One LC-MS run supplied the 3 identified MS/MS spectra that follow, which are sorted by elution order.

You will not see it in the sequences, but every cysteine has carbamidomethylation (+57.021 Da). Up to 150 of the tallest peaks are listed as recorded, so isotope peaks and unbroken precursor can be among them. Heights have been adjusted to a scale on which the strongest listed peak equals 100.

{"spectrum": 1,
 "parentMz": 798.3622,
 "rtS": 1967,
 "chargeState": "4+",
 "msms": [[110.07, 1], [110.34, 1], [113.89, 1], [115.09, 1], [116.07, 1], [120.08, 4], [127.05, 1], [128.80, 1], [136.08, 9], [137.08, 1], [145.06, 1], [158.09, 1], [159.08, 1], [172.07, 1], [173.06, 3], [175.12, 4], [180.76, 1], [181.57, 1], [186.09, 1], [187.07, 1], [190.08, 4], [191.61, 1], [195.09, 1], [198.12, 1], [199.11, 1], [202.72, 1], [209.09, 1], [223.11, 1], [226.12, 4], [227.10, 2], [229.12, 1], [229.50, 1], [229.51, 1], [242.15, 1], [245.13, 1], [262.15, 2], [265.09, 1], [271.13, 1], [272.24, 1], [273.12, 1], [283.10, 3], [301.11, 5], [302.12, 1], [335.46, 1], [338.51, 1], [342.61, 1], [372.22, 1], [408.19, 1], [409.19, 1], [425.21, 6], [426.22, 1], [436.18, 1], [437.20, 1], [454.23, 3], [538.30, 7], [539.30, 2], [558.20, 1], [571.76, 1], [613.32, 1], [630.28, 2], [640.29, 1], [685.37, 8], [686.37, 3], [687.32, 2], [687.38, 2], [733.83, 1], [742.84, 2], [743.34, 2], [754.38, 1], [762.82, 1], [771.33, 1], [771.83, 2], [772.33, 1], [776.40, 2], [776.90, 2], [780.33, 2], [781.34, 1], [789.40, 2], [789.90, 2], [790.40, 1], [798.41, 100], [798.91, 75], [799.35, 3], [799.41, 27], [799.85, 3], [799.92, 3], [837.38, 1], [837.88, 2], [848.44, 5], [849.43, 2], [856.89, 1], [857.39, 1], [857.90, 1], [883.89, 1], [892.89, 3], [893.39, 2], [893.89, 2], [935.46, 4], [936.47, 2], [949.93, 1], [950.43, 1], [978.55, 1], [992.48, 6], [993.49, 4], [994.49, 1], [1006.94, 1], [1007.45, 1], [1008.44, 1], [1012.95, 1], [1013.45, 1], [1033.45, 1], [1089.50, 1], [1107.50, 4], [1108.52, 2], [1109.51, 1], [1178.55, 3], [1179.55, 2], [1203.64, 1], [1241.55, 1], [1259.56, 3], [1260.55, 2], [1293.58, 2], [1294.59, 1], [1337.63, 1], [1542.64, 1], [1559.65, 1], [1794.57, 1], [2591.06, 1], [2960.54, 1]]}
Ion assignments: 175.12 -> y1 +R; 262.15 -> y2 +S; 425.21 -> y3 +Y; 538.30 -> y4 +L; 685.37 -> y5 +F; 848.44 -> y6 +Y; 935.46 -> y7 +S; 992.48 -> y8 +G; 1107.50 -> y9 +D; 1178.55 -> y10 +A; 1293.58 -> y11 +D; 173.06 -> b2 +N[Deamidated]G; 301.11 -> b3 +Q; 1559.65 -> b14; 780.33 -> b14²⁺; 892.89 -> b16²⁺ +PQ; 1006.94 -> b18²⁺ +LD; 158.09 -> y1-NH3; 245.13 -> y2-NH3; 408.19 -> y3-NH3; 1089.50 -> y9-H2O; 283.10 -> b3-H2O; 1542.64 -> b14-NH3; 771.33 -> b14-H2O²⁺; 771.83 -> b14-NH3²⁺; 883.89 -> b16-H2O²⁺; 1033.45 -> b19-H2O²⁺; 145.06 -> a2; 273.12 -> a3; 159.08 -> DA-CO internal; 186.09 -> GQ internal; 187.07 -> DA internal; 198.12 -> QP-CO internal; 199.11 -> PE-CO internal; 209.09 -> PE-H2O internal; 226.12 -> QP internal; 227.10 -> PE internal; 229.12 -> LD internal; 242.15 -> QL internal; 454.23 -> PQLD internal; 558.20 -> PESED internal; 640.29 -> PQLDAD internal; 110.07 -> immonium H; 120.08 -> immonium F; 136.08 -> immonium Y; 137.08 -> immonium Y M+1; 302.12 -> b3 M+1; 426.22 -> y3 M+1; 539.30 -> y4 M+1; 686.37 -> y5 M+1; 687.38 -> y5 M+2; 772.33 -> b14-NH3²⁺ M+1; 893.39 -> b16²⁺ M+1; 893.89 -> b16²⁺ M+2; 936.47 -> y7 M+1; 993.49 -> y8 M+1; 994.49 -> y8 M+2; 1007.45 -> b18²⁺ M+1; 1179.55 -> y10 M+1; 1294.59 -> y11 M+1
Sequence: N[Deamidated]GQPESEDKYHTTAPQLDADGSYFLYSR (0.90); alternatively NGQ[Deamidated]PESEDKYHTTAPQLDADGSYFLYSR (0.05)
Localization is not certain.
Formula: C139H200N36O51
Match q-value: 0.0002
Order not shown by the fragments: N1-G2, P4-A14, P15-Q16

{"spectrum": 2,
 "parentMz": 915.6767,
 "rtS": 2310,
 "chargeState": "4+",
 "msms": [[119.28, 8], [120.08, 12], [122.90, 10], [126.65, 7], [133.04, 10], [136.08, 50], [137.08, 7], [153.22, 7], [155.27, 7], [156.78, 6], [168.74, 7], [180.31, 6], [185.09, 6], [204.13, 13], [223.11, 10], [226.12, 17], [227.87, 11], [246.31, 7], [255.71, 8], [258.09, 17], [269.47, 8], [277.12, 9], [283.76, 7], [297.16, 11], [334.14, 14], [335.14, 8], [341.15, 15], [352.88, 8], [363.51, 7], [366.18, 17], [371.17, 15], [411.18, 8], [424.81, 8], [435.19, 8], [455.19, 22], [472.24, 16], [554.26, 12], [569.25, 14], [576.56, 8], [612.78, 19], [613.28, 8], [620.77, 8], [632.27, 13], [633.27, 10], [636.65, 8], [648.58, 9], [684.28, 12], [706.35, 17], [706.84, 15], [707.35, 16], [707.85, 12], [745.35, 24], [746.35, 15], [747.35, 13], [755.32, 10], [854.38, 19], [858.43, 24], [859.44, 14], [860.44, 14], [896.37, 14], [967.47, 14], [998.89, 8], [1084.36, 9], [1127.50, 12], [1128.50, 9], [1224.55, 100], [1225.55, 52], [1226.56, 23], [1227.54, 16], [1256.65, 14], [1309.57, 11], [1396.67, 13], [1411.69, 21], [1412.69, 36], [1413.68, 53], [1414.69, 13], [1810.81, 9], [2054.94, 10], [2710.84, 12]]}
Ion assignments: 569.25 -> y4; 684.28 -> y5 +D; 755.32 -> y6 +A; 854.38 -> y7 +V; 967.47 -> y8 +I; 1127.50 -> y9 +C; 1224.55 -> y10 +P; 612.78 -> y10²⁺; 366.18 -> b3 +LDH; 896.37 -> b8; 1309.57 -> b13; 297.16 -> PQA internal; 371.17 -> IPC internal; 133.04 -> immonium C(cam); 136.08 -> immonium Y; 137.08 -> immonium Y M+1; 613.28 -> y10²⁺ M+1; 1128.50 -> y9 M+1; 1225.55 -> y10 M+1; 1226.56 -> y10 M+2
Sequence: LDHGQDTEVDGAACAGLVQPQASIPCIVADCAYR via the M+2 peak (0.90)
Formula: C152H241N45O54S3
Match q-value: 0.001
Order not shown by the fragments: L1-H3, G4-E8, V9-A13, C14-I24, C31-R34

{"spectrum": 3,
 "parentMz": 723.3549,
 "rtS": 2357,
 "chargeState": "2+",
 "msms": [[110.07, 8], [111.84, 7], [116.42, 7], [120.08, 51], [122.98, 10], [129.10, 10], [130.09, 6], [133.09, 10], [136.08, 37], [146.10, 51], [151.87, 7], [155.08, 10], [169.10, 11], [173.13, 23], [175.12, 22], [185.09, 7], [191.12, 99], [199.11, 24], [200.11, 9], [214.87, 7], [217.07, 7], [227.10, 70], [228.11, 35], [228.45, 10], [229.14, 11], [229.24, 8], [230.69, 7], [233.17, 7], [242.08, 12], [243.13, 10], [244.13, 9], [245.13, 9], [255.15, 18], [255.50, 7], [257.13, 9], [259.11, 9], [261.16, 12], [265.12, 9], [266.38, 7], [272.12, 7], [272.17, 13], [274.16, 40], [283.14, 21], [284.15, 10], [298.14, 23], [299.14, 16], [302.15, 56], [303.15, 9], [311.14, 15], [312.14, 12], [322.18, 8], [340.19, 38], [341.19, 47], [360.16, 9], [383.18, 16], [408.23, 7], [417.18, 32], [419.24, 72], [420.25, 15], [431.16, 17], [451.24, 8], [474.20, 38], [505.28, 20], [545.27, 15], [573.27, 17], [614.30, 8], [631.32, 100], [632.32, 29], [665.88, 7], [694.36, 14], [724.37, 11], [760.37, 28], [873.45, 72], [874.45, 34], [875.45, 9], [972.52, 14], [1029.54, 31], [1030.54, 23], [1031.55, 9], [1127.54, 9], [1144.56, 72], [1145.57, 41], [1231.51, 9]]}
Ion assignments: 175.12 -> y1 +R; 272.17 -> y2 +P; 419.24 -> y3 +F; 631.32 -> y5 +PD; 760.37 -> y6 +E; 873.45 -> y7 +L; 972.52 -> y8 +V; 1029.54 -> y9 +G; 1144.56 -> y10 +D; 302.15 -> b2 +[Delta:H(2)C(2)]-FQ; 417.18 -> b3 +D; 474.20 -> b4 +G; 573.27 -> b5 +V; 255.15 -> y2-NH3; 614.30 -> y5-NH3; 1127.54 -> y10-NH3; 146.10 -> a1; 274.16 -> a2; 545.27 -> a5; 199.11 -> EP-CO internal; 227.10 -> EP internal; 243.13 -> LE internal; 245.13 -> FP internal; 272.12 -> DGV internal; 322.18 -> LEP-H2O internal; 340.19 -> LEP internal; 360.16 -> PDF internal; 120.08 -> immonium F; 303.15 -> b2 M+1; 420.25 -> y3 M+1; 632.32 -> y5 M+1; 874.45 -> y7 M+1; 875.45 -> y7 M+2; 1030.54 -> y9 M+1; 1031.55 -> y9 M+2; 1145.57 -> y10 M+1
Sequence: [Delta:H(2)C(2)]-FQDGVLEPDFPR (0.90)
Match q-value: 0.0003
Order not shown by the fragments: F1-Q2, P8-D9

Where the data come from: The digestion used trypsin. Spectra were acquired on Q Exactive.